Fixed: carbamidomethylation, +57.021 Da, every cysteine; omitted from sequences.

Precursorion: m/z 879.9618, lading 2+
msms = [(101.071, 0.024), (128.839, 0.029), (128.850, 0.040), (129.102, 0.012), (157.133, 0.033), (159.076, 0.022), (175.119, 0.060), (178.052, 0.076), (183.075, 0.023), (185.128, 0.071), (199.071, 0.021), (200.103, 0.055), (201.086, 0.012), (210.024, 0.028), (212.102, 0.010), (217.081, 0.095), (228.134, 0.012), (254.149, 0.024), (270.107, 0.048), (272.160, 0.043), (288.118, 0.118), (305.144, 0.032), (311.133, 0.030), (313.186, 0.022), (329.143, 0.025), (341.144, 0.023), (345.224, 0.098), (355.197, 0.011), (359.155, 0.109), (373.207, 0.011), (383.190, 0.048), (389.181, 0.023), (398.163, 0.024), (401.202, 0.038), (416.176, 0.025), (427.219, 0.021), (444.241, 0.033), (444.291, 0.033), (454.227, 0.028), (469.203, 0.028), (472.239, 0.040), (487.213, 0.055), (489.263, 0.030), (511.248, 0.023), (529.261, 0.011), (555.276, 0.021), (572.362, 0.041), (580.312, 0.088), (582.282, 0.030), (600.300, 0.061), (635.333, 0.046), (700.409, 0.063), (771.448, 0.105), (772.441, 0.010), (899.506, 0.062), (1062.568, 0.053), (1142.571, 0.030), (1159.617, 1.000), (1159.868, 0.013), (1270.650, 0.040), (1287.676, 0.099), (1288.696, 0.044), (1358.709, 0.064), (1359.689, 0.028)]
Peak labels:
1159.617: y10
288.118: int ASE
359.155: int ASEA
771.448: y7
1287.676: y11
345.224: y3
217.081: int SE
580.312: y10(2+)
185.128: b2
1358.709: y12
700.409: y6
899.506: y8
600.300: b6
175.119: y1
200.103: int AQ
1062.568: y9
383.190: b4-H2O
270.107: int ASE-H2O
272.160: b3
472.239: b5
1270.650: y11-NH3
401.202: b4
157.133: a2
444.291: y4
582.282: b6-H2O
311.133: int EAQ-H2O
454.227: b5-H2O
416.176: int SEAQ
329.143: int EAQ
101.071: Imm-Q
254.149: b3-H2O
389.181: int QPY
183.075: int EA-H2O
159.076: int AS
199.071: int SE-H2O
228.134: int QV
201.086: int EA
373.207: a4
First choice: IASEAQPYQAQQVGIR
Estimated confidence: 0.99
Modifications: none | Theoretical neutral mass: 1757.9060 Da | Matched intensity: 79% | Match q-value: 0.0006 | Source protein: Dolichyl-diphosphooligosaccharide--protein glycosyltransferase subunit swp1 (swp1, Q54HG9) | Location: 478-493 | Protein's organism: Dictyostelium discoideum | Precursor neutral mass: 1757.909 Da | Order not fixed by the main ion series: I1-A2, G14-I15

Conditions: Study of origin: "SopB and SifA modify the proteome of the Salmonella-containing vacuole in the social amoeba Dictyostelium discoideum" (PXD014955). Organisms in this study: Dictyostelium discoideum and Salmonella enterica subsp. enterica serovar Typhimurium str. 14028S. Experimental condition: fraction: gel slice 4. Protein cleavage by trypsin. Instrument: Q Exactive; fragmentation: HCD.